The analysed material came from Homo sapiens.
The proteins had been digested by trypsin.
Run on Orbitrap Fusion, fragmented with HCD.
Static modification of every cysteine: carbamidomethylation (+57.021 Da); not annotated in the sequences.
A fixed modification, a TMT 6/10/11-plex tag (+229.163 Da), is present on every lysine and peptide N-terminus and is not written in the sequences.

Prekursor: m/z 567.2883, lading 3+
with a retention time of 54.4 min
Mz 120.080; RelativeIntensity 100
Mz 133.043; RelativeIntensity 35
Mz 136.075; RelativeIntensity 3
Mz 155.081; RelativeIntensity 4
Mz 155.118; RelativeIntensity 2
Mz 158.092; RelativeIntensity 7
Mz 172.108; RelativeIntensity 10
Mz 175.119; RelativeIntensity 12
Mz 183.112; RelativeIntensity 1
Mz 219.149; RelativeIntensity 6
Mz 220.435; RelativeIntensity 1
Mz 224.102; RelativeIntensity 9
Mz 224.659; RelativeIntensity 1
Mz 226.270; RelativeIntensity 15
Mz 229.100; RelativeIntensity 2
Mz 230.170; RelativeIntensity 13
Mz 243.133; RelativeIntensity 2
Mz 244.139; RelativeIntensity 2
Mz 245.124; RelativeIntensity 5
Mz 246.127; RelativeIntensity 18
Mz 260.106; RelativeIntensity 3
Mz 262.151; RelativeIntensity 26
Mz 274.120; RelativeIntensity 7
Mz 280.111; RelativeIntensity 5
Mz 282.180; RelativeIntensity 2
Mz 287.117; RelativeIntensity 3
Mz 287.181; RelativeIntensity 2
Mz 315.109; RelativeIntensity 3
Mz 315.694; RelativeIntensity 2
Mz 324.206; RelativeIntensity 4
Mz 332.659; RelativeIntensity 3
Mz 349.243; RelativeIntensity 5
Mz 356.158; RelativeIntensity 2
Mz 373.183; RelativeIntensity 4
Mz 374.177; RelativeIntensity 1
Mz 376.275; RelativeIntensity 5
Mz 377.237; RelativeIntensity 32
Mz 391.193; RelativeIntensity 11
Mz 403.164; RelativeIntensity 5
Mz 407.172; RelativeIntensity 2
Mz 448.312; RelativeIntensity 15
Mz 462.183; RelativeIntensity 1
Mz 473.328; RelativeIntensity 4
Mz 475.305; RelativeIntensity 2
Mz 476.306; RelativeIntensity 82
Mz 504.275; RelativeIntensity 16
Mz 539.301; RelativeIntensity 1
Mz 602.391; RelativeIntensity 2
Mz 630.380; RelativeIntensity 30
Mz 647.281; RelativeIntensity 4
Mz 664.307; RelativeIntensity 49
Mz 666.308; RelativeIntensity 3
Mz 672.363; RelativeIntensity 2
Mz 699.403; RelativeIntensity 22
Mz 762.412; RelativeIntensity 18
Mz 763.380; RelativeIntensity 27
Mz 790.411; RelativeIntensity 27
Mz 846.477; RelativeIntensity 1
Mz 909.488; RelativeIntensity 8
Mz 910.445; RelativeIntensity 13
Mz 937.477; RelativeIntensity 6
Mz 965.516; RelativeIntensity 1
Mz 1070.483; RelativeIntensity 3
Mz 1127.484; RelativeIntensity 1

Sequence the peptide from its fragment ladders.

Precursor at m/z 567.2883 and 3+, hence neutral mass 1698.843 Da.

The y series is read from the C-terminus and starts from water plus a proton (19.018):
y1 175.119: +156.101 = R
y2 262.151: +87.032 = S
y3 391.193: +129.042 = E
y4 504.275: +113.082 = L/I
y5 664.307: +160.032 = C(+57.02)
y6 763.380: +99.073 = V
y7 910.445: +147.065 = F
y8 1070.483: +160.038 = C(+57.02)
Gap from the last y ion to MH+: 629.37 = residues not identified by this step

b ladder, read from the N-terminal end, beginning with a proton (1.007):
b1 377.237: +376.230 = F with the terminal +229.16
b2 476.306: +99.069 = V
b4 630.380: +154.074 = a mass that would fit G + P
b5 790.411: +160.031 = C(+57.02)
b6 937.477: +147.066 = F

From these steps alone: FV[154.074]CFVCLESR. L stands for leucine or isoleucine, which have the same mass.

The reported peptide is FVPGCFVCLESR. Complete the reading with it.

154.074 Da is PG, whose residues add up to 154.074.
Whole peptide: calculated 1698.842 Da, measured 1698.843.

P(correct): 0.99
Peak identities:
- 120.080: imm F
- 133.043: imm C(cam)
- 155.081: internal PG
- 158.092: y1-NH3
- 175.119: y1
- 230.170: tag ion
- 243.133: internal LE
- 244.139: y2-H2O
- 245.124: y2-NH3
- 246.127: internal CL-CO
- 260.106: internal VC
- 262.151: y2
- 274.120: internal CL
- 315.109: internal PGC
- 332.659: y5^2
- 349.243: a1
- 373.183: y3-H2O
- 377.237: b1
- 391.193: y3
- 403.164: internal CLE
- 407.172: internal CFV
- 448.312: a2
- 462.183: internal PGCF
- 476.306: b2
- 504.275: y4
- 630.380: b4
- 647.281: y5-NH3
- 664.307: y5
- 762.412: a5
- 763.380: y6
- 790.411: b5
- 909.488: a6
- 910.445: y7
- 937.477: b6
- 1070.483: y8
- 1127.484: y9